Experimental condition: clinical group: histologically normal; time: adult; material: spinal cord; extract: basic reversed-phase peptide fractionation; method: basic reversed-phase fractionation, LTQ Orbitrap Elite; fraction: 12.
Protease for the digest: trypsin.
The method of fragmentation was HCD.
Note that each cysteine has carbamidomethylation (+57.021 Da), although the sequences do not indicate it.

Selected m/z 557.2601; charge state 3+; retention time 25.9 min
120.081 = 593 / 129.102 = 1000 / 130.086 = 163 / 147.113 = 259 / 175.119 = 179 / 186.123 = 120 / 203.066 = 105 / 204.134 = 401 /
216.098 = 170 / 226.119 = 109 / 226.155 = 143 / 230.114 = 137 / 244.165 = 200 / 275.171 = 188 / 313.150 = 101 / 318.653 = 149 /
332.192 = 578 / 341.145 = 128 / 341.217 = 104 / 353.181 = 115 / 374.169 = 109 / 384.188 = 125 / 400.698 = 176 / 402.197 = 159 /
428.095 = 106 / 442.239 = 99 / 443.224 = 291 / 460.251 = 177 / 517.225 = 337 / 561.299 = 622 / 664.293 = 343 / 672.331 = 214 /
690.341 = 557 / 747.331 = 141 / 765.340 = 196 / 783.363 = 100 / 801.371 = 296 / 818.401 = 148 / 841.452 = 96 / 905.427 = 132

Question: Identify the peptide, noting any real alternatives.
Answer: {"SDKAN[Deamidated]FTSQETQGAGK": 0.99}

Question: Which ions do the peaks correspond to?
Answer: 129.102 = y1-H2O | 561.299 = y6 | 120.081 = imm(F) | 332.192 = y4 | 690.341 = y7 | 204.134 = y2 | 664.293 = b6 | 517.225 = b5 | 801.371 = y8-NH3 | 443.224 = y5-NH3 | 147.113 = y1 | 672.331 = y7-H2O | 765.340 = b7 | 275.171 = y3 | 460.251 = y5 | 400.698 = y8-H2O²⁺ | 216.098 = int SQ | 130.086 = y1-NH3 | 402.197 = b4 | 818.401 = y8 | 747.331 = b7-H2O | 230.114 = int TQ | 905.427 = y9 | 384.188 = b4-H2O | 186.123 = y2-H2O | 374.169 = b7-H2O²⁺ | 203.066 = b2 | 313.150 = b3-H2O | 783.363 = y15-NH3²⁺